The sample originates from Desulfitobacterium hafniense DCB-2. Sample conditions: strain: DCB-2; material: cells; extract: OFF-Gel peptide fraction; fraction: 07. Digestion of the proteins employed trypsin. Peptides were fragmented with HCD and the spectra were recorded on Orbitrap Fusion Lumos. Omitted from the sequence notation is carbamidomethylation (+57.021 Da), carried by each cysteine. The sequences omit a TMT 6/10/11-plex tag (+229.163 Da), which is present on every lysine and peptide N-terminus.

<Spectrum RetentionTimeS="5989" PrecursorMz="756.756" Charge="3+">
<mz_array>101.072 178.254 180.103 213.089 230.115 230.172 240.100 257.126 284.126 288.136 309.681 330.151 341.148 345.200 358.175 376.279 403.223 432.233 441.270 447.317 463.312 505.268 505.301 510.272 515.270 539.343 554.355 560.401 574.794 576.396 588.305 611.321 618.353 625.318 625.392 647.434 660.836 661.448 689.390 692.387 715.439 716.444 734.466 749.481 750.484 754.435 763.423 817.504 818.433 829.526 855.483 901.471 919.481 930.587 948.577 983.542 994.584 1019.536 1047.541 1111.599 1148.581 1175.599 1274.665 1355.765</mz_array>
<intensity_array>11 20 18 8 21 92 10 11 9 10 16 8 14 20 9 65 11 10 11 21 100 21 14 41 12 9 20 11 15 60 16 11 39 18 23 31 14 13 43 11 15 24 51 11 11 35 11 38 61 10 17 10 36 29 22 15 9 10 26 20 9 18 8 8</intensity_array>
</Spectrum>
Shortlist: {"M[Oxidation]QLAETQQVLM[Oxidation]SAISK": "99%"}
PTMs: oxidation on M1 and oxidation on M11
Elemental formula: C91[13C]8H172N22[15N]2O31S2
Share of listed intensity explained: 65%
Backbone bonds with an ion: 13 of 15
Protein: Methyltransferase FkbM family (Dhaf_4174, B8FTU0)
Position in protein: 1-16
Species: Desulfitobacterium hafniense
Neutral mass: 2267.246 Da
Order taken from the database: M1-Q2, L10-M11
Marked peaks: y2 (463.312), tag ion (230.172), y1 (376.279), b5 (818.433), y3 (576.396), y5 (734.466), b4 (689.390), b3 (618.353), y6-CH4SO (817.504), b6 (919.481), b5-CH4SO (754.435), y4 (647.434), y7-CH4SO (930.587), b7 (1047.541), b4-CH4SO (625.392), internal TQ (230.115), b2 (505.268), b8-CH4SO (1111.599), b3-CH4SO (554.355), b8 (1175.599), b6-CH4SO (855.483), b7-CH4SO (983.542), internal QQ (257.126), Imm-Q (101.072), b2-CH4SO (441.270), b6-H2O (901.471), internal TQQ (358.175), y7 (994.584), b9 (1274.665)